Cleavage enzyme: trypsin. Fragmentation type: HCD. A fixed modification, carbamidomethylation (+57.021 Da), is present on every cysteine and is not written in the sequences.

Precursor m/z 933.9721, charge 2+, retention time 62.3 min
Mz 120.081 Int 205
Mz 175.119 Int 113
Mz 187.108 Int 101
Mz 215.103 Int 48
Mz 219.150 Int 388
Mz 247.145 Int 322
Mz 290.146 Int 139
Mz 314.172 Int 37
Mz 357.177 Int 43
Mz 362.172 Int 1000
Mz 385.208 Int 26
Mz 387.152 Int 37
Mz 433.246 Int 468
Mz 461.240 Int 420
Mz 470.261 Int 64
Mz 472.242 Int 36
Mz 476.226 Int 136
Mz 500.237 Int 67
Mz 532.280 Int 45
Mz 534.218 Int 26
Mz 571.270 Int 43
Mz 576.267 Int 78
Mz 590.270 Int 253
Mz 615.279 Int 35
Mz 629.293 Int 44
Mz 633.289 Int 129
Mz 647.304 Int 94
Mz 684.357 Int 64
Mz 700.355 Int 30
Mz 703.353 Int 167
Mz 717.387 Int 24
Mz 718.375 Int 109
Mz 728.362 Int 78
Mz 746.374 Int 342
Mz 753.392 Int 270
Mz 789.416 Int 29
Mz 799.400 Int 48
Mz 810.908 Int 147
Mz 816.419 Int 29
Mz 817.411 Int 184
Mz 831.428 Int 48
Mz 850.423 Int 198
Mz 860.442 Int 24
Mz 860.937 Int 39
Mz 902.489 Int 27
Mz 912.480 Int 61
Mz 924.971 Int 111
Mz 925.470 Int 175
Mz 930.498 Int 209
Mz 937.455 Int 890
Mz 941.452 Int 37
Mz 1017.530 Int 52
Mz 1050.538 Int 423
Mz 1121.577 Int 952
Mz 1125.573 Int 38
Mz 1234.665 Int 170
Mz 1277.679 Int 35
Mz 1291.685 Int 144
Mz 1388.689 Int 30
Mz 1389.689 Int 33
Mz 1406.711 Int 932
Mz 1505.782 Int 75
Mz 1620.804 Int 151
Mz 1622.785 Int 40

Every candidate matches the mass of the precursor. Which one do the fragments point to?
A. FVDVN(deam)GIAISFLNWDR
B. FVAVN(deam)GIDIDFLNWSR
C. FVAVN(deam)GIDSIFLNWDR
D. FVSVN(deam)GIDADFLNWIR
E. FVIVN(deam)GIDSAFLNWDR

Answer: A
Match counts for b and y ions: 27 for A, 10 for B, 15 for C, 7 for D and 13 for E.

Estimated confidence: 99%
Annotation:
ion	m/z
y1 +R	175.119
y2 +D	290.146
y3 +W	476.226
y4 +N	590.270
y5 +L	703.353
y6 +F	850.423
y7 +S	937.455
y8 +I	1050.538
y9 +A	1121.577
y10 +I	1234.665
y11 +G	1291.685
y12 +N(deam)	1406.711
y13 +V	1505.782
y13²⁺	753.392
y14 +D	1620.804
y14²⁺	810.908
y15²⁺ +V	860.442
b2 +FV	247.145
b3 +D	362.172
b4 +V	461.240
b5 +N(deam)	576.267
b6 +G	633.289
b7 +I	746.374
b8 +A	817.411
b9 +I	930.498
b10 +S	1017.530
b12 +FL	1277.679
y12-H2O	1388.689
y12-NH3	1389.689
b6-H2O	615.279
b7-H2O	728.362
b8-H2O	799.400
b9-H2O	912.480
a2	219.150
a4	433.246
a7	718.375
a8	789.416
parent-H2O²⁺	924.971
parent-NH3²⁺	925.470
VD-CO internal	187.108
VD internal	215.103
VDV internal	314.172
N(deam)GIA internal	357.177
VN(deam)GI internal	385.208
DVN(deam)G internal	387.152
imm(F)	120.081
y15²⁺+i	860.937